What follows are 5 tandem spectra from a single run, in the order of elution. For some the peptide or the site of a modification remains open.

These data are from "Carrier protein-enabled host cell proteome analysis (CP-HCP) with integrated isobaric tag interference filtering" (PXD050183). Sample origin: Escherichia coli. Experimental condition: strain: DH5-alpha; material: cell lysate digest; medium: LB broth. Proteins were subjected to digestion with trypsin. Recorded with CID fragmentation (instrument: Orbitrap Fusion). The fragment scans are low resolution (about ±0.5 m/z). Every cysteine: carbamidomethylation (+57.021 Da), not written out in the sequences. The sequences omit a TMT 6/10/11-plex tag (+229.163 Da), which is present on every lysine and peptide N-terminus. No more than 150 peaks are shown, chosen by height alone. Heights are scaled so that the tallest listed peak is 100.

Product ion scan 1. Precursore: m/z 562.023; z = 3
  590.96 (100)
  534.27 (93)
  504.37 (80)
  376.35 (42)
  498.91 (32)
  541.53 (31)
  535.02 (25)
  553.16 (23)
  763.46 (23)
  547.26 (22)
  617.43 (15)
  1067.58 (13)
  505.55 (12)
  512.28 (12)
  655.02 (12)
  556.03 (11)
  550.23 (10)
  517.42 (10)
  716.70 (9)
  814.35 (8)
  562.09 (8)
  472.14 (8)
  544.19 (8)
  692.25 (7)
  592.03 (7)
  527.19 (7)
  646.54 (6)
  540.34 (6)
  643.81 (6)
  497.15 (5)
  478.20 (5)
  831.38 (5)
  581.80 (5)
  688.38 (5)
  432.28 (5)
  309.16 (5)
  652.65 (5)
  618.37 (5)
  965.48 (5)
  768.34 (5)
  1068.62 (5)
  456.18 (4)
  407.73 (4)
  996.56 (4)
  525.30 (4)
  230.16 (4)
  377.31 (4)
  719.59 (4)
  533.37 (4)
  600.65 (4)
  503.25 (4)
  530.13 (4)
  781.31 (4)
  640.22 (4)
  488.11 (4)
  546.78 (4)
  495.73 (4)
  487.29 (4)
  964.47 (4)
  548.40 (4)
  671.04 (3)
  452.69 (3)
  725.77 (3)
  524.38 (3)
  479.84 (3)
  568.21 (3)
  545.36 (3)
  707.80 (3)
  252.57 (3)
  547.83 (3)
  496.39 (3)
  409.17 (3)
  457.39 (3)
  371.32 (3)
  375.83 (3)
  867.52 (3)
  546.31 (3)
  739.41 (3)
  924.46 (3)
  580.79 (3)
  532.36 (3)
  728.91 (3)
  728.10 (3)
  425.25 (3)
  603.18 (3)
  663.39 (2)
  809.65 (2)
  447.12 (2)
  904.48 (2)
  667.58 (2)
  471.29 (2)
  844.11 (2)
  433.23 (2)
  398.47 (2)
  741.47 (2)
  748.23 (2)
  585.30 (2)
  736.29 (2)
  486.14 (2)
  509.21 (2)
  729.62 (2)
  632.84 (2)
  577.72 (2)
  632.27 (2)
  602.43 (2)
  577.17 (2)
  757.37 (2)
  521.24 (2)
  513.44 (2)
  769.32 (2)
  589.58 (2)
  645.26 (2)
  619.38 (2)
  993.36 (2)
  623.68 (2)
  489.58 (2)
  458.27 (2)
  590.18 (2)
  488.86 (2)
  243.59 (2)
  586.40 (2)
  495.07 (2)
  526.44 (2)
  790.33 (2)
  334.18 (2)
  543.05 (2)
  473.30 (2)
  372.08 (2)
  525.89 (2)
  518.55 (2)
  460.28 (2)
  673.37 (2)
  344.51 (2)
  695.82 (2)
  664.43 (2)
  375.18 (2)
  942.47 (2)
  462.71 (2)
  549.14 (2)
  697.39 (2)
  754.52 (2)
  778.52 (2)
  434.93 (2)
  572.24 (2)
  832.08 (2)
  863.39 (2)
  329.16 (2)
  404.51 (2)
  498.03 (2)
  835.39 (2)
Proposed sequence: VLVPTQEAIQK
Probability correct: 0.99
Matched peaks: y1 = 376.35, y1 isotope = 377.31, b7^2 = 498.91, y2 = 504.37, y2 isotope = 505.55, b8^2 = 534.27, b3 = 541.53, precursor-H2O^3 = 556.03, b9^2 = 590.96, y3 = 617.43, y3 isotope = 618.37, b10^2 = 655.02, b6 = 867.52, b7 = 996.56, b8 = 1067.58, b8 isotope = 1068.62

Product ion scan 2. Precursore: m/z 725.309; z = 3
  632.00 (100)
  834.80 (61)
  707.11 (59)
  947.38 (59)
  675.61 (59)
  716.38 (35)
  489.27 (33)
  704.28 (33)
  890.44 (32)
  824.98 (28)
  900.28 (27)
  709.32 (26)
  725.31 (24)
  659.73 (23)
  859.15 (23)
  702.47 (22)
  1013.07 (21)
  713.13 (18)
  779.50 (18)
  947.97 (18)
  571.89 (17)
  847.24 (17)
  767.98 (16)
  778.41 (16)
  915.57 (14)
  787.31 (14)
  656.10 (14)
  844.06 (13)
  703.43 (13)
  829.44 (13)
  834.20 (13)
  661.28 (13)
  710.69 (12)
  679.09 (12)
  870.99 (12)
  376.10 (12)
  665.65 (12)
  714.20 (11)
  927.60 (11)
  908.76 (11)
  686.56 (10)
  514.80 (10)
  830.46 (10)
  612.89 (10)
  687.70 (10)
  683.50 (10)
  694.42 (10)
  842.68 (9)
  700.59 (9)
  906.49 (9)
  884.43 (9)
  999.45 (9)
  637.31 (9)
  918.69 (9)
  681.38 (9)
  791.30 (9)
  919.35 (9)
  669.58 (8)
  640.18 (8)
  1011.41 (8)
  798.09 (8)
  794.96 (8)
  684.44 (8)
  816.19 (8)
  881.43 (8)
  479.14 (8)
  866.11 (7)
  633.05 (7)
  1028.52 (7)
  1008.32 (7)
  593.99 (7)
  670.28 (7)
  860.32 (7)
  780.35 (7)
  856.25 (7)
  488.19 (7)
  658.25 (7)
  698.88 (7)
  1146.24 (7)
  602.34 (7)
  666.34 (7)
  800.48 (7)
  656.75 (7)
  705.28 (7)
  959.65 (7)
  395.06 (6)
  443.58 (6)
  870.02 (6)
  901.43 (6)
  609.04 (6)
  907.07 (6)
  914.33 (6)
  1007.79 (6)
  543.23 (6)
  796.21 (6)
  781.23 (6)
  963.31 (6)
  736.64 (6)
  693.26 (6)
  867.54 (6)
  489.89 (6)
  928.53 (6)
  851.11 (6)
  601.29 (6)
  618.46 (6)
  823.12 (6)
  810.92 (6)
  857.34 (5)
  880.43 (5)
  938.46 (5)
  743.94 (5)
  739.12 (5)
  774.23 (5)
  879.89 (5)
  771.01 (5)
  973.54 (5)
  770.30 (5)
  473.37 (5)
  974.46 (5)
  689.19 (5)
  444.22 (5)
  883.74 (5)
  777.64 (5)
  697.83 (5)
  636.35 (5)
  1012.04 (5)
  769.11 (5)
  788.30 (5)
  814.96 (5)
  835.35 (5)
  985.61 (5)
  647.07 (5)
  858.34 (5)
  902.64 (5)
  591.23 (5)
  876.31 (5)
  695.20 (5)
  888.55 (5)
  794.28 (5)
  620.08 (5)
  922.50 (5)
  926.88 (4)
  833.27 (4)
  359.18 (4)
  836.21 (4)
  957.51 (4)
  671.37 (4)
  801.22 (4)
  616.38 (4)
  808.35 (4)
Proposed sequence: NDAADLGAAGGMGGM[Oxidation]GGMGGMM
Probability correct: 0.90
Matched peaks: y4 = 395.06, b11^2 = 571.89, b4 = 601.29, b12^2 = 637.31, y7 = 640.18, b14^2 = 694.42, b5 = 716.38, b15^2 = 767.98, y8 = 787.31, y8 isotope = 788.30, b17^2 = 824.98, b6 = 829.44, b18^2 = 890.44, b20^2 = 947.38, b8 = 957.51, b21^2 = 1013.07, b9 = 1028.52

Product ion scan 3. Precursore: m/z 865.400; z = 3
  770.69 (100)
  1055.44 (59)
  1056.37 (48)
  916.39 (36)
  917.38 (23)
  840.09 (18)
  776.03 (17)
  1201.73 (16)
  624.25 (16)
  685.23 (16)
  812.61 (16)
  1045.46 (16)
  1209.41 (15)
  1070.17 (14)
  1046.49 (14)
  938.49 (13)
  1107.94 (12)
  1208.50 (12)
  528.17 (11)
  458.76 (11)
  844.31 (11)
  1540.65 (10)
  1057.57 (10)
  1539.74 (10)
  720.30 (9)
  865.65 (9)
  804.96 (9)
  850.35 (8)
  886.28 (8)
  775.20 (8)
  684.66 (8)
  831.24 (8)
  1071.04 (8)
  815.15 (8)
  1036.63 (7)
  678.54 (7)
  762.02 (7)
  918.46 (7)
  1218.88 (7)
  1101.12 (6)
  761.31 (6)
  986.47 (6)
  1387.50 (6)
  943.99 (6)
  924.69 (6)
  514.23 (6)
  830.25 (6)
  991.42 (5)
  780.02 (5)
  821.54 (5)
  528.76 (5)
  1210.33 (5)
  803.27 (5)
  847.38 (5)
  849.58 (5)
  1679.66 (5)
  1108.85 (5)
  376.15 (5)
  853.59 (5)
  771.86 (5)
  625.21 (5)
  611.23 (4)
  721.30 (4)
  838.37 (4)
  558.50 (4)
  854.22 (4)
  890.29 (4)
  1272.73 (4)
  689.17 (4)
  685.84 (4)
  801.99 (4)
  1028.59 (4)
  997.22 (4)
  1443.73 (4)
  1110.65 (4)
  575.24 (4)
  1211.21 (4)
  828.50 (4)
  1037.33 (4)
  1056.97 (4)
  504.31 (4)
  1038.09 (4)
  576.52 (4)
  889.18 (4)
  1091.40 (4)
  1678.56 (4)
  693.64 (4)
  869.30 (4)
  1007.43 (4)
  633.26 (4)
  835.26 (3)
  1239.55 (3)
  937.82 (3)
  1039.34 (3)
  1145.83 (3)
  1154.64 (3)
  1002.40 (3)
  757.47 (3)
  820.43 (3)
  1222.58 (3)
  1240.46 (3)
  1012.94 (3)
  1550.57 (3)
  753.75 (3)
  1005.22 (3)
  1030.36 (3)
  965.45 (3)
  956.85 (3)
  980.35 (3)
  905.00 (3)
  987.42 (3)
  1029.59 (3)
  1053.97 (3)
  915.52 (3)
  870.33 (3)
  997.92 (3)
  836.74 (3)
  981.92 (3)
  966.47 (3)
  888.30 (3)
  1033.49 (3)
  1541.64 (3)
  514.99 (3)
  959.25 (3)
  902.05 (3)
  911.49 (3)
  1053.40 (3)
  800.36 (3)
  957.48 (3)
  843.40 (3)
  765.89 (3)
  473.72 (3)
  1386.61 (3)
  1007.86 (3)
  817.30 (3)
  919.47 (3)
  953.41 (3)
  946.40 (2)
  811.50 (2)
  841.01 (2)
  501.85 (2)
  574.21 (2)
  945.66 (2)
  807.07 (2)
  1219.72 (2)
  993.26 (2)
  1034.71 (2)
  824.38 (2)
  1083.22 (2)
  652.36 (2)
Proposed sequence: YDSGCGWPSFYEPVSEESIR
Probability correct: 0.99
Matched peaks: y8^2 = 458.76, y4 = 504.31, b7^2 = 528.17, a4 = 624.25, y5 = 633.26, b4 = 652.36, b10-H2O^2 = 684.66, y6 = 720.30, y6 isotope = 721.30, y13^2 = 770.69, b11^2 = 775.20, b12^2 = 840.09, b6 = 869.30, y8 = 916.39, y8 isotope = 917.38, y9 = 1045.46, b7 = 1055.44, b7 isotope = 1056.37, b19-H2O^2 = 1201.73, y10 = 1208.50, b9 = 1239.55, b9 isotope = 1240.46, b10 = 1386.61, y13 = 1539.74, y13 isotope = 1540.65, b12 = 1678.56

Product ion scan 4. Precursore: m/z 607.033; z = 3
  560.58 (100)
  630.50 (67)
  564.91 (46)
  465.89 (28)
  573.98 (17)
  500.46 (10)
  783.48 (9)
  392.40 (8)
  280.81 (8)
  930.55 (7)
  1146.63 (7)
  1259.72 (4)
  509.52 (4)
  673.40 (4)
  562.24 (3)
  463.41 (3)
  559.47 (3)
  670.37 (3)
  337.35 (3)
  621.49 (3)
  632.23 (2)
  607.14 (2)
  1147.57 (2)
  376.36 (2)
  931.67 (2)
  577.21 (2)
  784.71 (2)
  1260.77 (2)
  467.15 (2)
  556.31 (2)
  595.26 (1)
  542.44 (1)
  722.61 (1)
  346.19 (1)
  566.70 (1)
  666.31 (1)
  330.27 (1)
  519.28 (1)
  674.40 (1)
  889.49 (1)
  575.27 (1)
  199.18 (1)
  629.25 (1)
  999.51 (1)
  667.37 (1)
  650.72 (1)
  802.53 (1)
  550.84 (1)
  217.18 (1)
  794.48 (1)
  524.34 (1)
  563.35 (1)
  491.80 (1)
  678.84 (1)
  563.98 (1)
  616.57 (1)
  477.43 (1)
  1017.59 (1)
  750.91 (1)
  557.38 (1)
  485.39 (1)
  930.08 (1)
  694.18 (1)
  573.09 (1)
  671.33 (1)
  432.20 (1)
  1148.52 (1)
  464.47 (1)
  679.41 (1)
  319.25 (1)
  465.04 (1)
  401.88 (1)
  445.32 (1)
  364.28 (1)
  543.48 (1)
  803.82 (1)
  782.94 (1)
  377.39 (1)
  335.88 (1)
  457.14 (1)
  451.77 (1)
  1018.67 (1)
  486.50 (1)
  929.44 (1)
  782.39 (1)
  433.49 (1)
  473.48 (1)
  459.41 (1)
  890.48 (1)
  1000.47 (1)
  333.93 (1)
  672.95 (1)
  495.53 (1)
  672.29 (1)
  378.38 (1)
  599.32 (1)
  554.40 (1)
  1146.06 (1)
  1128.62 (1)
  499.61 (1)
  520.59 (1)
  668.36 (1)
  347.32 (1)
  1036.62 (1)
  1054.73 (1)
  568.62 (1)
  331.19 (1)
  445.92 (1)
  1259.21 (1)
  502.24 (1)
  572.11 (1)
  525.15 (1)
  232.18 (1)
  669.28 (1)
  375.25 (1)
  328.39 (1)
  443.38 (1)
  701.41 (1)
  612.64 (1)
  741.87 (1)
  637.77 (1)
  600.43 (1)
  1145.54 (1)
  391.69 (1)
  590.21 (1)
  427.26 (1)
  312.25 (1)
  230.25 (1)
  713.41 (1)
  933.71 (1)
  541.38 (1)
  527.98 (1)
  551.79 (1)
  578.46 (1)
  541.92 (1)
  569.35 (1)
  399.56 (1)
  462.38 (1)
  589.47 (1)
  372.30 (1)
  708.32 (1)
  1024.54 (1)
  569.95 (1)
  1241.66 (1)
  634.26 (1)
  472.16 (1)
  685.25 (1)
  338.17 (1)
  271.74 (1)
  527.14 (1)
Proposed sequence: AALANLFSELPSK
Probability correct: 0.65
Runners-up: AALANIFSELPSK (0.35)
Matched peaks under the best match: y3^2 = 280.81, y4^2 = 337.35, y1 = 376.36, y1 isotope = 377.39, b6^2 = 392.40, y2 = 463.41, y2 isotope = 464.47, b7^2 = 465.89, b8-H2O^2 = 500.46, b8^2 = 509.52, y3 = 560.58, b9-H2O^2 = 564.91, b9^2 = 573.98, b10-H2O^2 = 621.49, b10^2 = 630.50, y9^2 = 632.23, b5 = 670.37, b5 isotope = 671.33, y4 = 673.40, y4 isotope = 674.40, b6 = 783.48, b7 = 930.55, b7 isotope = 931.67, b9 = 1146.63, b9 isotope = 1147.57, b10 = 1259.72, b10 isotope = 1260.77

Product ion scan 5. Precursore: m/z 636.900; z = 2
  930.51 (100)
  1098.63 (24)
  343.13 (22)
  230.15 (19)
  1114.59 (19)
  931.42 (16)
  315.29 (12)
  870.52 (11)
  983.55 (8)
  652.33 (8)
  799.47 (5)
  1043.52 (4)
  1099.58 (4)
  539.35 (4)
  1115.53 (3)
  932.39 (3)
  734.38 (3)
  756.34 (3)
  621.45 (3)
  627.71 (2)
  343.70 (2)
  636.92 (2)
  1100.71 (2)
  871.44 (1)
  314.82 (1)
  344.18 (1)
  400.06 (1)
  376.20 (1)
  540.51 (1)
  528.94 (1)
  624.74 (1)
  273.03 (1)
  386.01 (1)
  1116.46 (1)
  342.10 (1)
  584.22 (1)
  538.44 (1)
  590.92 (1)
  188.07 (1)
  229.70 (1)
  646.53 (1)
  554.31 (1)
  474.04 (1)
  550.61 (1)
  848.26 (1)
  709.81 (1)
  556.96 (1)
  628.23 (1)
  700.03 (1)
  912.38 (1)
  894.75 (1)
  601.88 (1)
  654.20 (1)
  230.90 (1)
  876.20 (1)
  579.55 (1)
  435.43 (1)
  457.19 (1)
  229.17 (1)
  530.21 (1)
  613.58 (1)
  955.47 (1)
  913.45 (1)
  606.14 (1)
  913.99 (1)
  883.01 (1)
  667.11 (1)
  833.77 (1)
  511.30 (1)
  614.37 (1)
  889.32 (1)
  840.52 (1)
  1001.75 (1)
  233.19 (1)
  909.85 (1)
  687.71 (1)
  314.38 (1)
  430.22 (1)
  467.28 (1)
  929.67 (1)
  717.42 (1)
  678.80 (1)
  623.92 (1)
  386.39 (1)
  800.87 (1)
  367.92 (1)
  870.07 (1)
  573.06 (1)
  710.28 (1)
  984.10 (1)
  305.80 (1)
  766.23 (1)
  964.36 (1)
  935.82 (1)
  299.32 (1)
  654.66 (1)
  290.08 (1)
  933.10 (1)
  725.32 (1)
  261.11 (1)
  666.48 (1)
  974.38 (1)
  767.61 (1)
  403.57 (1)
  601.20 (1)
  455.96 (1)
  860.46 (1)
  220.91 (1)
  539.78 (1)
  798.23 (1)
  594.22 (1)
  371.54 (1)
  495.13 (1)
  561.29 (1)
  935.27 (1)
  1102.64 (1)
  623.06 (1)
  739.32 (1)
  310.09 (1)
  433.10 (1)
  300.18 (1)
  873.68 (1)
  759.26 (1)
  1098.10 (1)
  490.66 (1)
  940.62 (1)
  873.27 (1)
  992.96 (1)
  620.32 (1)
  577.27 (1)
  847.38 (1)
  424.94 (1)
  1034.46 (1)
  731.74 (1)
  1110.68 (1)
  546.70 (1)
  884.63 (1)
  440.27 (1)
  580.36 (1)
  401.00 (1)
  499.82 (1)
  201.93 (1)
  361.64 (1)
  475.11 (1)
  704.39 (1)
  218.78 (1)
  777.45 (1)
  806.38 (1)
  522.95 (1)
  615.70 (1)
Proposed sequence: LPVLFAIDR
Probability correct: 0.99
Matched peaks: a1 = 315.29, b1 = 343.13, b3 = 539.35, y5 = 621.45, precursor-H2O^2 = 627.71, b4 = 652.33, y6 = 734.38, b5 = 799.47, b6 = 870.52, b6 isotope = 871.44, y8 = 930.51, y8 isotope = 931.42, b7 = 983.55, b8 = 1098.63, b8 isotope = 1099.58